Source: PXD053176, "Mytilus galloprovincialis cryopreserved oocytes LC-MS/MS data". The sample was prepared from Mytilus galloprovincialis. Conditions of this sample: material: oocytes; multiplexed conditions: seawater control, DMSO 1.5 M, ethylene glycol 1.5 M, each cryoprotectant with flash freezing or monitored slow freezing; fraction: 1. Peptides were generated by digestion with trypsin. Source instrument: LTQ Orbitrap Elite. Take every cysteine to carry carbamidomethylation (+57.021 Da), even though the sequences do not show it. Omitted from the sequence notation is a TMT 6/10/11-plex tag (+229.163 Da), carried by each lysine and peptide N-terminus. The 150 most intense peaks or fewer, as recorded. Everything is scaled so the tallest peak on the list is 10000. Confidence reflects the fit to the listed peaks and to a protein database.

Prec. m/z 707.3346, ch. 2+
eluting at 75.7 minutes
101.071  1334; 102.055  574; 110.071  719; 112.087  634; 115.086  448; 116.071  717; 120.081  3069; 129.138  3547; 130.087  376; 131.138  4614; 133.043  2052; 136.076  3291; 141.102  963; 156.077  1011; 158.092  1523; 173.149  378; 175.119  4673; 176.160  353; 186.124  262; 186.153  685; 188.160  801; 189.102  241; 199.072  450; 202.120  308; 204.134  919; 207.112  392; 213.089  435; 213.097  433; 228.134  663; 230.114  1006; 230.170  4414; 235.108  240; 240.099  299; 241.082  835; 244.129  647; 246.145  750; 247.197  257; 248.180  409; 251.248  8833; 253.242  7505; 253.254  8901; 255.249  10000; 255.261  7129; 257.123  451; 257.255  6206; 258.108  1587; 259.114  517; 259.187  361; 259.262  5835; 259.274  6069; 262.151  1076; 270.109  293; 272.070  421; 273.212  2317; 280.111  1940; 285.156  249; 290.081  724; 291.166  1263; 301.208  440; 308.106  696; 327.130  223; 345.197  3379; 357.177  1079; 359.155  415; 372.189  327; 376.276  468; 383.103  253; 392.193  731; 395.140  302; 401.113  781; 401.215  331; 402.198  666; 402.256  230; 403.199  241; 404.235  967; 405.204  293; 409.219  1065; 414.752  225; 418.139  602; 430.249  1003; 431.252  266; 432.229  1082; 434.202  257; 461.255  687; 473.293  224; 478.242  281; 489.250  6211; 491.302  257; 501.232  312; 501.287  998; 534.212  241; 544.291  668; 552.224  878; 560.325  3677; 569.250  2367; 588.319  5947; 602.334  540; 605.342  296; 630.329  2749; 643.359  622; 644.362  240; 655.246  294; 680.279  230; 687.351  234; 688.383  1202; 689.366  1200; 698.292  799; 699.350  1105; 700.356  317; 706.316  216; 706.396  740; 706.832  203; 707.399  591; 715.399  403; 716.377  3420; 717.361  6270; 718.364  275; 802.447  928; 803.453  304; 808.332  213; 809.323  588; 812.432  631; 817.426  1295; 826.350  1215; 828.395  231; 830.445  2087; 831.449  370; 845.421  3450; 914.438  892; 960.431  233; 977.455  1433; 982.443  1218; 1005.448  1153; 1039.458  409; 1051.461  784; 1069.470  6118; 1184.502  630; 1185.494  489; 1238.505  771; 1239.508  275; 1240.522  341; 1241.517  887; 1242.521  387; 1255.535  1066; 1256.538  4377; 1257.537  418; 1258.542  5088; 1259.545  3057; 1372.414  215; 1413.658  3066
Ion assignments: 175.119 -> y1 +R; 262.151 -> y2 +S; 409.219 -> y3 +F; 569.250 -> y4 +C; 698.292 -> y5 +E; 826.350 -> y6 +Q; 982.443 -> y8 +GV; 1069.470 -> y9 +S; 345.197 -> b1 +D; 432.229 -> b2 +S; 489.250 -> b3 +G; 588.319 -> b4 +V; 716.377 -> b5 +Q; 845.421 -> b6 +E; 1005.448 -> b7 +C; 158.092 -> y1-NH3; 392.193 -> y3-NH3; 552.224 -> y4-NH3; 680.279 -> y5-H2O; 808.332 -> y6-H2O; 809.323 -> y6-NH3; 1051.461 -> y9-H2O; 699.350 -> b5-NH3; 828.395 -> b6-NH3; 404.235 -> a2; 461.255 -> a3; 560.325 -> a4; 688.383 -> a5; 817.426 -> a6; 977.455 -> a7; 1413.658 -> precursor; 244.129 -> int. SGV; 285.156 -> int. GVQ; 357.177 -> int. VQE; 372.189 -> int. SGVQ; 395.140 -> int. CFS; 418.139 -> int. QEC; 101.071 -> imm(Q); 102.055 -> imm(E); 112.087 -> imm(R-NH3); 120.081 -> imm(F); 133.043 -> imm(C(cam)); 230.170 -> intact tag; 129.138 -> tag reporter; 131.138 -> tag reporter; 700.356 -> b5-NH3 13C
Peptide: DSGVQECFSR - near certain
Formula: C55[13C]4H93N16[15N]O21S | Theoretical neutral mass: 1412.6557 Da | Precursor error: -0.8 ppm | Intensity explained: 39% | Bonds covered: 9 of 9 | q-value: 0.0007 | Protein's organism: Mytilus galloprovincialis | Precursor neutral mass: 1412.655 Da | Order taken from the database: none